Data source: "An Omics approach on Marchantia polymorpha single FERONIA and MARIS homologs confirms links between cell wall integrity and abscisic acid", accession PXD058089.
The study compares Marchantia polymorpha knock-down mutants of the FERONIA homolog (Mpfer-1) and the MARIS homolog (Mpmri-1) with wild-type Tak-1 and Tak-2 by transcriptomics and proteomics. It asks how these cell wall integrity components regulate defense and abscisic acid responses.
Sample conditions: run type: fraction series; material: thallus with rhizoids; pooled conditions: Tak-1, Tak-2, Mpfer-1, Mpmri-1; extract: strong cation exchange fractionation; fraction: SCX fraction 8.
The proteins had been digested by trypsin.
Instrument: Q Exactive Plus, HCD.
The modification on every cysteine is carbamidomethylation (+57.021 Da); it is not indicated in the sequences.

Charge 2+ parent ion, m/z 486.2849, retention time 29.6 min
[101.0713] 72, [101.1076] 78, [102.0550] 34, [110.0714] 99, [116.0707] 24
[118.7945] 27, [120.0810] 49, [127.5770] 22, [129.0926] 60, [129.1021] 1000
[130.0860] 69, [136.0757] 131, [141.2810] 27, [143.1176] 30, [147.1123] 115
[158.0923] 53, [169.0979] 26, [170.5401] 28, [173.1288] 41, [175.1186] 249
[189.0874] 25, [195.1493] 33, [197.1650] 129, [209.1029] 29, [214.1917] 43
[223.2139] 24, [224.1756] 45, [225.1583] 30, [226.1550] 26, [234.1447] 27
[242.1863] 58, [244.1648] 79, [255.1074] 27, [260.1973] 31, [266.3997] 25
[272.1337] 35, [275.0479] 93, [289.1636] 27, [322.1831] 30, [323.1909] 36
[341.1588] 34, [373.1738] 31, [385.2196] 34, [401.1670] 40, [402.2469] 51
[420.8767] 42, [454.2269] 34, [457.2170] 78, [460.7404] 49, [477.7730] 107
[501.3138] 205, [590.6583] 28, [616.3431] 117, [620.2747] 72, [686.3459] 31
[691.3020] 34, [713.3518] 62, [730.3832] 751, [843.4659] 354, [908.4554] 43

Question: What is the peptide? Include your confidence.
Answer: KINDVLNR, almost certain, 99%

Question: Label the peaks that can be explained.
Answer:
730.38,y6
843.47,y7
175.12,y1
501.31,y4
616.34,y5
477.77,precursor-NH3²⁺
101.11,a1
713.35,y6-NH3
242.19,b2
158.09,y1-NH3
402.25,y3
224.18,b2-H2O
214.19,a2
272.13,y2-NH3
385.22,y3-NH3
454.23,b4-NH3
225.16,b2-NH3
289.16,y2

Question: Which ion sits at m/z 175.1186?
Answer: For m/z 175.1186, the assignment is y1: the last residue (R), charge 1+.

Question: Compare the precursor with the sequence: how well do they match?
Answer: The mass error is -0.8 ppm, as the calculated m/z is 486.2853.

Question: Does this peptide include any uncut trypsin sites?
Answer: 1 missed: after K1.

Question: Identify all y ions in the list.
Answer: y1, y2, y3, y4, y5, y6 and y7.